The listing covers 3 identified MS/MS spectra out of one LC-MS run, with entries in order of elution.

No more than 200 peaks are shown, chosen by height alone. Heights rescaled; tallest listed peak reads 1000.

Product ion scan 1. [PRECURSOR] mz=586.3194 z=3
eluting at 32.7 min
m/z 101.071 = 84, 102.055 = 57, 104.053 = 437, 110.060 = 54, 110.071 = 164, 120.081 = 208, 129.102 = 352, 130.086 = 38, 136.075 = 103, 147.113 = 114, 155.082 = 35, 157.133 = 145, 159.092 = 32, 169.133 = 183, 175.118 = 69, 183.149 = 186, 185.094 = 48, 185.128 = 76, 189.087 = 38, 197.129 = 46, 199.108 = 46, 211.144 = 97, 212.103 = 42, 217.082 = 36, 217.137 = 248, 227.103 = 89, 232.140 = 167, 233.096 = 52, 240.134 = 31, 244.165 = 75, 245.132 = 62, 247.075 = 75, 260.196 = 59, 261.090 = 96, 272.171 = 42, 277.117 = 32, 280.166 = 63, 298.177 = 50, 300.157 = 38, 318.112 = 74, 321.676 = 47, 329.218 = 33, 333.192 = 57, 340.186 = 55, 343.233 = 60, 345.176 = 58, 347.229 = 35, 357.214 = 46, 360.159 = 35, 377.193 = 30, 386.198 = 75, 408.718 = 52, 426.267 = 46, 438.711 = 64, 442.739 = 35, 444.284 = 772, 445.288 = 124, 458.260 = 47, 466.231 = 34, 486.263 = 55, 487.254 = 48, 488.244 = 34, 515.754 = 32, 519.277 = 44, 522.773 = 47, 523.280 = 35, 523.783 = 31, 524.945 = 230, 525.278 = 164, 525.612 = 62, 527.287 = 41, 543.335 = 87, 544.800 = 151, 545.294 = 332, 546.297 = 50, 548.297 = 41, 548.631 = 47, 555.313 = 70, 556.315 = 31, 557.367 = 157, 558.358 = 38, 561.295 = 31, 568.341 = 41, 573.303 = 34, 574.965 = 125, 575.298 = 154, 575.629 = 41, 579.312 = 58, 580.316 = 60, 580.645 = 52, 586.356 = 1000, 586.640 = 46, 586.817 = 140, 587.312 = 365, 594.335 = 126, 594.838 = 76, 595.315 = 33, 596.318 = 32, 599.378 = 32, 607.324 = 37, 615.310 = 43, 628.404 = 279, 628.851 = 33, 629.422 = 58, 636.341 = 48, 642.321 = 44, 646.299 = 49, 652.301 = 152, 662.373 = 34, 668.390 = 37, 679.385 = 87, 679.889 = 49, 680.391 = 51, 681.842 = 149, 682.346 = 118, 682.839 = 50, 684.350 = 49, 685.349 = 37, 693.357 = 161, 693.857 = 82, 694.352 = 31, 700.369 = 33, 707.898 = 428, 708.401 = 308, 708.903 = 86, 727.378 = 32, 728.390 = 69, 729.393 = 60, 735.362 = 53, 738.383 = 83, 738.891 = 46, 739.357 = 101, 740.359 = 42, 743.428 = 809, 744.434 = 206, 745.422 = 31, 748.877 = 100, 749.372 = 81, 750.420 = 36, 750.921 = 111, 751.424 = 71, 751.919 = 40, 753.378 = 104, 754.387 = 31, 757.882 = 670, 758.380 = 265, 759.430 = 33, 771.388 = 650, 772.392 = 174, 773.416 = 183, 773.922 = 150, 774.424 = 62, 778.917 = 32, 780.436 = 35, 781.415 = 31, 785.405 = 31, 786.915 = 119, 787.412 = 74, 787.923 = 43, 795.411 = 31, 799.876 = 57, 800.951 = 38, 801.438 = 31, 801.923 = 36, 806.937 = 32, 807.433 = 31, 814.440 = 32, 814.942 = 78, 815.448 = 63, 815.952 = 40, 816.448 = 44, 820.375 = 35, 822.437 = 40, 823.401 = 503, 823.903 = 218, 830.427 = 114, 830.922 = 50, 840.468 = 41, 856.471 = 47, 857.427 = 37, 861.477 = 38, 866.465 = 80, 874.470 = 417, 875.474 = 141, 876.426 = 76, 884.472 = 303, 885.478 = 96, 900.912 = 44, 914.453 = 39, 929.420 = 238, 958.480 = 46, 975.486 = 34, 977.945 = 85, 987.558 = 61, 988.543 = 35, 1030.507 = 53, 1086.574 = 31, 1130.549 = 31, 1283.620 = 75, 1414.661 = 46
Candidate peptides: {"LAPIFEKYDHPLWK": "90%"}
Cleavages seen: 10 of 13 | Measured neutral mass: 1755.936 Da
Peaks accounted for:
* 102.055 = imm(E)
* 110.071 = imm(H)
* 120.081 = imm(F)
* 129.102 = y1-H2O
* 130.086 = y1-NH3
* 136.075 = imm(Y)
* 147.113 = y1
* 157.133 = a2
* 159.092 = imm(W)
* 185.128 = b2
* 272.171 = y4(2+)
* 333.192 = y2
* 524.945 = y12(3+)
* 525.278 = y12(3+)+i
* 525.612 = y12(3+)+2i
* 543.335 = y4
* 580.316 = parent-H2O(3+)
* 580.645 = parent-H2O(3+)+i
* 681.842 = y10(2+)
* 682.346 = y10(2+)+i
* 738.383 = y11(2+)
* 738.891 = y11(2+)+i
* 786.915 = y12(2+)
* 787.412 = y12(2+)+i
* 795.411 = y6
* 822.437 = y13(2+)
* 958.480 = y7
* 1086.574 = y8
Probably co-isolated: SEKVTPEIMDALPSLK (3+, m/z 586.65): b2 217.082, y2 260.196, b3 345.176, y3 347.229, y4 444.284, b5 545.294, y5 557.367, y6 628.404, y7 743.428, b7 771.388, y8 874.470, b8 884.472, y9 987.558

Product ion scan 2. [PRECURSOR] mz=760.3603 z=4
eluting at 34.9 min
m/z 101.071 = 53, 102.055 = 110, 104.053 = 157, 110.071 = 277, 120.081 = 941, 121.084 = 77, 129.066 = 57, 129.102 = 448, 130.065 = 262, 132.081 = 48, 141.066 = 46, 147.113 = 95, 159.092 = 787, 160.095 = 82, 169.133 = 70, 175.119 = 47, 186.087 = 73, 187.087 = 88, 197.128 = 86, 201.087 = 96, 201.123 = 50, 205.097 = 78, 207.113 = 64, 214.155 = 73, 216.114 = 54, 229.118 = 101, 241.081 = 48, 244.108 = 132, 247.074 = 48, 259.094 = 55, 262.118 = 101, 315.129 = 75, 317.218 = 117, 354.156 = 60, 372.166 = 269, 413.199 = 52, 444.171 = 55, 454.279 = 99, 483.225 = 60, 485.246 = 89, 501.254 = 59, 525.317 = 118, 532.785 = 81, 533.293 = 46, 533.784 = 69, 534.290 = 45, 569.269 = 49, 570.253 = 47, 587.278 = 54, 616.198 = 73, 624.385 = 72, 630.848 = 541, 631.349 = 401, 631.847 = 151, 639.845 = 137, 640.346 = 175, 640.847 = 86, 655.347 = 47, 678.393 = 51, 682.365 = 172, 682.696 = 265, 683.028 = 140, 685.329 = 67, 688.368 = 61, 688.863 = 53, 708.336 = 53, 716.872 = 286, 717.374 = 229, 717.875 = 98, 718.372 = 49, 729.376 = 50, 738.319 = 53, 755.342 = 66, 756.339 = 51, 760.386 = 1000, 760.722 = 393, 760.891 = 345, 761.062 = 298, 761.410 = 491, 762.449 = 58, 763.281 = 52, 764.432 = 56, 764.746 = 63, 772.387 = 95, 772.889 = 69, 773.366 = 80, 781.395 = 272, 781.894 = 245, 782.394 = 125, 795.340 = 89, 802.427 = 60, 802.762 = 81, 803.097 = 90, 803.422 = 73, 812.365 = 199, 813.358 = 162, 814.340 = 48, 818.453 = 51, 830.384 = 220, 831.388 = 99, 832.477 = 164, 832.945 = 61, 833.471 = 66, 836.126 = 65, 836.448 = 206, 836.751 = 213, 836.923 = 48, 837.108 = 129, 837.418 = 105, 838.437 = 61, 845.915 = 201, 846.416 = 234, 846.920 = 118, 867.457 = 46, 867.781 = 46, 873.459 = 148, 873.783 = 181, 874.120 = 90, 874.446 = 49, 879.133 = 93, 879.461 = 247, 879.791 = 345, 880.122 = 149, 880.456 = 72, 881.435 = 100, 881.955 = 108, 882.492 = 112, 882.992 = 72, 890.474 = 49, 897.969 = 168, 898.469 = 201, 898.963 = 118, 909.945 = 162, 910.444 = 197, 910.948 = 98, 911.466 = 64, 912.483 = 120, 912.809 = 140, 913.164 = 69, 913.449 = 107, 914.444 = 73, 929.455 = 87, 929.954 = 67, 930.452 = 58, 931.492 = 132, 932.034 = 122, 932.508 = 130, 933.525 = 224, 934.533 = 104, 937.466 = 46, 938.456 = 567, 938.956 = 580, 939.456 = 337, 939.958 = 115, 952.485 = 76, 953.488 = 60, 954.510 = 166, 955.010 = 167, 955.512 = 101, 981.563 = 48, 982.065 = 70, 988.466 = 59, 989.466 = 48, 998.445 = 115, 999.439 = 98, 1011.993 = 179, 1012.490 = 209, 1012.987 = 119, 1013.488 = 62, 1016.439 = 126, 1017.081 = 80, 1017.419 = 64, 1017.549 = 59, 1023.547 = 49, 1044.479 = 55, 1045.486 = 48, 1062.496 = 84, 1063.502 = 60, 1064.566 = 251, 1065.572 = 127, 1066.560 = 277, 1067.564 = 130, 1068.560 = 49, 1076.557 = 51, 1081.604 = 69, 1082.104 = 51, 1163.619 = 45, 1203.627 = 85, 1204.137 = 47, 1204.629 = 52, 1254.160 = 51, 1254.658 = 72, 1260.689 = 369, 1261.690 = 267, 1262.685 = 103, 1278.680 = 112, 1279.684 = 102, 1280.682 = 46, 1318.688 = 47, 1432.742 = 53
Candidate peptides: {"QLSNGSWGWFGGAEEGDPVMTAHVAHGLK": "99%"}
Cleavages seen: 20 of 28 | Measured neutral mass: 3037.412 Da
Peaks accounted for:
* 101.071 = a1
* 102.055 = imm(E)
* 104.053 = imm(M)
* 110.071 = imm(H)
* 120.081 = imm(F)
* 121.084 = imm(F)+i
* 129.066 = internal-GA
* 129.102 = y1-H2O
* 147.113 = y1
* 159.092 = imm(W)
* 160.095 = imm(W)+i
* 169.133 = internal-PV-CO
* 186.087 = internal-GGA
* 197.128 = internal-PV
* 201.087 = internal-AE
* 201.123 = internal-LS
* 205.097 = internal-FG
* 214.155 = a2
* 216.114 = internal-WG-CO
* 241.081 = internal-EE-H2O
* 244.108 = internal-WG
* 259.094 = internal-EE
* 262.118 = internal-FGG
* 315.129 = internal-GGAE
* 317.218 = y3
* 454.279 = y4
* 483.225 = b5-NH3
* 525.317 = y5
* 532.785 = y10(2+)
* 569.269 = b6-H2O
* 570.253 = b6-NH3
* 587.278 = b6
* 624.385 = y6
* 630.848 = y12(2+)
* 631.349 = y12(2+)+i
* 631.847 = y12(2+)+2i
* 688.368 = y13(2+)
* 716.872 = y14(2+)
* 717.374 = y14(2+)+i
* 717.875 = y14(2+)+2i
* 718.372 = y14(2+)+3i
* 755.342 = b7-H2O
* 756.339 = b7-H2O+i
* 772.387 = y15-H2O(2+)
* 772.889 = y15-H2O(2+)+i
* 773.366 = b7
* 781.395 = y15(2+)
* 781.894 = y15(2+)+i
* 782.394 = y15(2+)+2i
* 812.365 = b8-H2O
* 813.358 = b8-NH3
* 830.384 = b8
* 831.388 = b8+i
* 832.477 = y8
* 836.923 = y16-H2O(2+)
* 845.915 = y16(2+)
* 846.416 = y16(2+)+i
* 846.920 = y16(2+)+2i
* 881.435 = y17(2+)
* 909.945 = y18(2+)
* 910.444 = y18(2+)+i
* 910.948 = y18(2+)+2i
* 929.455 = y19-H2O(2+)
* 929.954 = y19-H2O(2+)+i
* 930.452 = y19-H2O(2+)+2i
* 933.525 = y9
* 934.533 = y9+i
* 938.456 = y19(2+)
* 938.956 = y19(2+)+i
* 939.456 = y19(2+)+2i
* 939.958 = y19(2+)+3i
* 998.445 = b9-H2O
* 1011.993 = y20(2+)
* 1012.490 = y20(2+)+i
* 1012.987 = y20(2+)+2i
* 1013.488 = y20(2+)+3i
* 1064.566 = y10
* 1065.572 = y10+i
* 1260.689 = y12
* 1261.690 = y12+i
* 1262.685 = y12+2i
* 1432.742 = y14
Probably co-isolated: EFKNPSLDMVETDEEAVVKDLKPTKNGQTYTIR (5+, m/z 759.99): y1 175.119, y7 838.437, y8 952.485, b9 1062.496, y11 1278.680

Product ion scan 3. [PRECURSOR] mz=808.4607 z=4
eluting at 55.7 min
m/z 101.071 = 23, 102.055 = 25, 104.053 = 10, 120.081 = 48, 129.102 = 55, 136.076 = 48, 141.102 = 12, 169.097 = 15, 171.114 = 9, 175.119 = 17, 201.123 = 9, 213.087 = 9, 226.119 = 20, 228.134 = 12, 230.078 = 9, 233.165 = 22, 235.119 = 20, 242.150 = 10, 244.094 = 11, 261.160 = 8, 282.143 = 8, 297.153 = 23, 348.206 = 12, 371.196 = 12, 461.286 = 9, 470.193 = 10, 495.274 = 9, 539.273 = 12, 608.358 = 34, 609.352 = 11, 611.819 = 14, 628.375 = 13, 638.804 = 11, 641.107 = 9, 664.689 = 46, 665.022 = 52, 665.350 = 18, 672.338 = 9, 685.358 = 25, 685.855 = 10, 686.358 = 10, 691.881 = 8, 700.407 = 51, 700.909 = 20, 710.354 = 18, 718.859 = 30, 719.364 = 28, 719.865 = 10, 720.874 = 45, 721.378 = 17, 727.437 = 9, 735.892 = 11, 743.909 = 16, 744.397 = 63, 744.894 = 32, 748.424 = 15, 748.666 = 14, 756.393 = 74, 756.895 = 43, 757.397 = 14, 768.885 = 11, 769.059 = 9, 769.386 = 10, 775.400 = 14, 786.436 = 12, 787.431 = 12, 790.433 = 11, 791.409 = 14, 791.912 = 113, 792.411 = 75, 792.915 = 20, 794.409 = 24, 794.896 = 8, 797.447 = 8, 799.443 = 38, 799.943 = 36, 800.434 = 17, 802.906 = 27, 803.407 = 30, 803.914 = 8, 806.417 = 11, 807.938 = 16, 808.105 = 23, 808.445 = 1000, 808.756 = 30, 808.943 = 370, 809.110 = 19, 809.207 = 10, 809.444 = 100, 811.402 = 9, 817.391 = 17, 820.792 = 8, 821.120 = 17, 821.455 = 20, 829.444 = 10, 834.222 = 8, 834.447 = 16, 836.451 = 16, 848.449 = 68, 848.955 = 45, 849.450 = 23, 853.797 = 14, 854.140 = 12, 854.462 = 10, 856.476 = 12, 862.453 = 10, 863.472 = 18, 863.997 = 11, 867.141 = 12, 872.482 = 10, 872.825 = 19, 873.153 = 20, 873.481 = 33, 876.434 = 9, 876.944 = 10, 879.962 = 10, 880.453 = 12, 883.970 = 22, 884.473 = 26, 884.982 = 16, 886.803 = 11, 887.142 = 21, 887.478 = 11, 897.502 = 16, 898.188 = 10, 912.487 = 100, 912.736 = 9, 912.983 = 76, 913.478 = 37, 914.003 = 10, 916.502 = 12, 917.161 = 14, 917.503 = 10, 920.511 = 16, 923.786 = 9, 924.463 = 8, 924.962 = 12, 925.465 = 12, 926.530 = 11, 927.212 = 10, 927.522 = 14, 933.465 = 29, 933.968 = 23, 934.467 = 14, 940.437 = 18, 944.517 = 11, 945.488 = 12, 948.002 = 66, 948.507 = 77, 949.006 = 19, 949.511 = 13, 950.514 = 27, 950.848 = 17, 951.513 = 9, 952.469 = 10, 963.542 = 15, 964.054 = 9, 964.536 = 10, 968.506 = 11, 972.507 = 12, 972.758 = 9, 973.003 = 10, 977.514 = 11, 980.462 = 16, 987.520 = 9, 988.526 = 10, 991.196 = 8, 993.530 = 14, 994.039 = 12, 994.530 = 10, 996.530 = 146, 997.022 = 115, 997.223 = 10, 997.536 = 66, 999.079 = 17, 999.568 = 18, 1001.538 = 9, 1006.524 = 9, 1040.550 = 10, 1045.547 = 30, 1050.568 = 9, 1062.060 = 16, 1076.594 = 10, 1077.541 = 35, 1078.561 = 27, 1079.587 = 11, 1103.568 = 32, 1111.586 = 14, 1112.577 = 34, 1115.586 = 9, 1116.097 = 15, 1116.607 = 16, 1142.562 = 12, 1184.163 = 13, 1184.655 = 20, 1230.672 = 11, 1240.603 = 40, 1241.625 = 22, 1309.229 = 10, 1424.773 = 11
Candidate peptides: {"AGLPDSPILDAAIATVQTKVQTLAEVPDKIR": "90%"}
Cleavages seen: 11 of 30 | Measured neutral mass: 3229.814 Da
Peaks accounted for:
* 101.071 = a2
* 102.055 = imm(E)
* 175.119 = y1
* 242.150 = b3
* 628.375 = y5
* 727.437 = y6
* 856.476 = y7
* 897.502 = y25(3+)
* 926.530 = y26(3+)
* 927.522 = y8
* 963.542 = y17(2+)
* 997.223 = y28(3+)
* 999.079 = y18(2+)
* 1103.568 = b12-H2O
* 1184.163 = y22(2+)
* 1184.655 = y22(2+)+i

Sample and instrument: Organism of origin: Akkermansia muciniphila ATCC BAA-835. Digestion: trypsin. Run on Orbitrap Exploris 480, fragmented with HCD.